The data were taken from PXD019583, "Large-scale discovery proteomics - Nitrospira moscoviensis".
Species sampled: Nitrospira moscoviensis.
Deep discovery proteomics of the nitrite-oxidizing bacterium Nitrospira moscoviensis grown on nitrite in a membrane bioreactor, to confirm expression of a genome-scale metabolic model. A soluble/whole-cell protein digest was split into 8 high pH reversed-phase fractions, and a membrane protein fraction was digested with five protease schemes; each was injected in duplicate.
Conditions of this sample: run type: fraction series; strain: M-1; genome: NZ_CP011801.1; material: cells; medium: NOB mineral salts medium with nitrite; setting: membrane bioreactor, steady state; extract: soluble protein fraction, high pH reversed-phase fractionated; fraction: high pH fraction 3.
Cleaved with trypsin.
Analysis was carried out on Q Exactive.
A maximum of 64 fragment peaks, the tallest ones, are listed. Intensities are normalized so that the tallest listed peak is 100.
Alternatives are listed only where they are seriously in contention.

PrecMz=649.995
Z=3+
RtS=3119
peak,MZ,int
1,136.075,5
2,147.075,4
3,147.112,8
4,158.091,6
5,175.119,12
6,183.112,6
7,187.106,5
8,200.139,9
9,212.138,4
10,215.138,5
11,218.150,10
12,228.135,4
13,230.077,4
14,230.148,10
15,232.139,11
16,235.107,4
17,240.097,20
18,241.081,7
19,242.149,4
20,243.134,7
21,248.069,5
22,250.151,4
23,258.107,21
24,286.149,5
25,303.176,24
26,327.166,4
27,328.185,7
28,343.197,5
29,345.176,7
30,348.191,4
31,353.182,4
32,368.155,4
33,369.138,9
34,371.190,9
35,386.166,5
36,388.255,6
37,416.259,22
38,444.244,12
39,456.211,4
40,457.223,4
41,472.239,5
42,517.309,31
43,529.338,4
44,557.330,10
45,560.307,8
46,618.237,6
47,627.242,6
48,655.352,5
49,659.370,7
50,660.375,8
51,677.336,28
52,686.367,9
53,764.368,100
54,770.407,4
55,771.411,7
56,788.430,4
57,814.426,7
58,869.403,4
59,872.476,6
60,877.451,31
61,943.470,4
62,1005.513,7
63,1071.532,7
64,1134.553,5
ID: TKDVLEQEQISC[+57.0215]TLAGR
How sure: 0.99
Modified residues: carbamidomethylation on C12
Elemental formula: C80H138N24O30S
Matched intensity: 74%
Bonds covered: 15 of 16
Protein: Lysine--tRNA ligase (lysU, A0A0K2GCL3)
Residues: 47-63
Neutral mass: 1946.963 Da
Order taken from the database: T1-K2
Fragment assignments: y(1)+ +R (175.119) | y(2)+ +G (232.139) | y(3)+ +A (303.176) | y(4)+ +L (416.259) | y(5)+ +T (517.309) | y(6)+ +C[+57.0215] (677.336) | y(7)+ +S (764.368) | y(8)+ +I (877.451) | y(9)+ +Q (1005.513) | y(10)+ +E (1134.553) | b(2)+ +TK (230.148) | b(3)+ +D (345.176) | b(4)+ +V (444.244) | b(5)+ +L (557.330) | b(6)+ +E (686.367) | b(7)+ +Q (814.426) | b(8)+ +E (943.470) | b(8)++ (472.239) | b(9)+ +Q (1071.532) | y(1)-NH3+ (158.091) | y(3)-NH3+ (286.149) | y(5)-H2O++ (250.151) | b(2)-H2O+ (212.138) | b(3)-H2O+ (327.166) | int TL (215.138) | int EQ-H2O (240.097) | int QI (242.149) | int LE (243.134) | int SC[+57.0215] (248.069) | int EQ (258.107) | int DVL (328.185) | int KDV (343.197) | int LEQ-H2O (353.182) | int QEQ-H2O (368.155) | int LEQ (371.190) | int QEQ (386.166)